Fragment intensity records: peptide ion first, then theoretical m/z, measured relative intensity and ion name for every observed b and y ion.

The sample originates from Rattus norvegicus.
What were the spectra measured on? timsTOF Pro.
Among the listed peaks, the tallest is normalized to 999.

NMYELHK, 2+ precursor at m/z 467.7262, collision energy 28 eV
  [246.091]=260 (b2)
  [284.172]=600 (y2)
  [397.256]=201 (y3)
  [409.154]=164 (b3)
  [526.298]=999 (y4)
  [538.197]=180 (b4)
  [651.281]=378 (b5)
  [689.362]=483 (y5)
  [788.340]=63 (b6)
  [820.402]=411 (y6)

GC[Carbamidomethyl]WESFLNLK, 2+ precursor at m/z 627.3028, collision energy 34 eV
  [374.240]=638 (y3)
  [404.139]=386 (b3)
  [487.324]=386 (y4)
  [634.392]=537 (y5)
  [721.424]=999 (y6)
  [850.467]=604 (y7)
  [1036.546]=462 (y8)

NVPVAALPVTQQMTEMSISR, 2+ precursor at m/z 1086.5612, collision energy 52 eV
  [410.240]=473 (b4)
  [481.277]=559 (b5)
  [552.314]=999 (b6)
  [665.398]=687 (b7)
  [823.398]=279 (y7)
  [954.438]=408 (y8)
  [1082.497]=892 (y9)
  [1311.603]=247 (y11)
  [1507.724]=290 (y13)

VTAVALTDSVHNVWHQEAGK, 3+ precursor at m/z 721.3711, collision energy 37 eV
  [204.134]=894 (y2)
  [272.160]=733 (b3)
  [371.229]=438 (b4)
  [442.266]=390 (b5)
  [532.273]=571 (y5)
  [603.294]=238 (y10^2)
  [654.351]=342 (b13^2)
  [669.331]=514 (y6)
  [696.344]=514 (y12^2)
  [753.858]=799 (y13^2)
  [804.382]=875 (y14^2)
  [855.411]=457 (y7)
  [860.924]=999 (y15^2)
  [896.442]=561 (y16^2)
  [945.977]=771 (y17^2)
  [954.479]=657 (y8)
  [979.990]=266 (b18^2)
  [981.495]=837 (y18^2)
  [1032.019]=799 (y19^2)
  [1068.522]=400 (y9)
  [1094.584]=523 (b11)
  [1205.581]=276 (y10)
  [1493.775]=86 (b14)